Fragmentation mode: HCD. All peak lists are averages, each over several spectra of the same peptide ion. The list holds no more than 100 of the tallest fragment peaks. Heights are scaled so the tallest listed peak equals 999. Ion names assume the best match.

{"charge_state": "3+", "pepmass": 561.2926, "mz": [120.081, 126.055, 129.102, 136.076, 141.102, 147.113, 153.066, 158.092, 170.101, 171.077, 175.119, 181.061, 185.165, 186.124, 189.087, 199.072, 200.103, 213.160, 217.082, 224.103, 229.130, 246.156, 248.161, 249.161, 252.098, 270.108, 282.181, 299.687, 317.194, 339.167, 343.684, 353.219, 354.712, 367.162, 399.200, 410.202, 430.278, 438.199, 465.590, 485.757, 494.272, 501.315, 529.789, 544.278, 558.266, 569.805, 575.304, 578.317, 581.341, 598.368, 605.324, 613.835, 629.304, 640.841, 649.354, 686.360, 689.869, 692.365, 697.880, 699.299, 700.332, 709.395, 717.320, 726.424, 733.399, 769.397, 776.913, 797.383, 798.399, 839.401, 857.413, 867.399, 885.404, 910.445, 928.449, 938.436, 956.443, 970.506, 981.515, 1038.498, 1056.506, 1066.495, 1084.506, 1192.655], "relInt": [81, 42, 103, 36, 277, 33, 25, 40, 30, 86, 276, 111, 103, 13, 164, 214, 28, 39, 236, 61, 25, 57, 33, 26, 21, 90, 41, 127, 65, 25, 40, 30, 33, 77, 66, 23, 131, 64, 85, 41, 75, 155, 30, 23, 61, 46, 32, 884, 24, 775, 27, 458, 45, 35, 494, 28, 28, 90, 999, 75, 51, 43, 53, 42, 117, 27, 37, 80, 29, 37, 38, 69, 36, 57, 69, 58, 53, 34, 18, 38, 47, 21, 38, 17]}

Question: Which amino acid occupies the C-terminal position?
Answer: Arginine, written R.

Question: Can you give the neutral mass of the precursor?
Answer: The expression (m/z − 1.00728) × 3 evaluates to 1680.856 Da.

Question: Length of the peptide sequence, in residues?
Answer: 18 residues long.

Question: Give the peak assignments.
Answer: 598.368: y6, 175.119: y1, 501.315: y5, 430.278: y4, 299.687: y6^2, 867.399: b10-18, 928.449: a11, 317.194: y3, 938.436: b11-18, 246.156: y2, 956.443: b11, 717.320: b8, 1056.506: a12, 709.395: y7-17, 726.424: y7, 282.181: internal PAL, 158.092: y1-17, 857.413: a10, 1084.506: b12, 885.404: b10, 353.219: internal PALA, 229.130: y2-17, 581.341: y6-17, 1066.495: b12-18

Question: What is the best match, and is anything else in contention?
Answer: ESAPAAPAPAAQPALAAR and a sodium ion in place of a proton (+21.982 Da), position not fixed by the fragments
Assignment confidence: very high, 99%

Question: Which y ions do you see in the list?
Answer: y1, y2, y3, y4, y5, y6 and y7.

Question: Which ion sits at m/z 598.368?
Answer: Identity of m/z 598.368: y6 - the last 6 residues (PALAAR), charge 1+.

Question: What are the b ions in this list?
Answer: b8, b10, b11 and b12.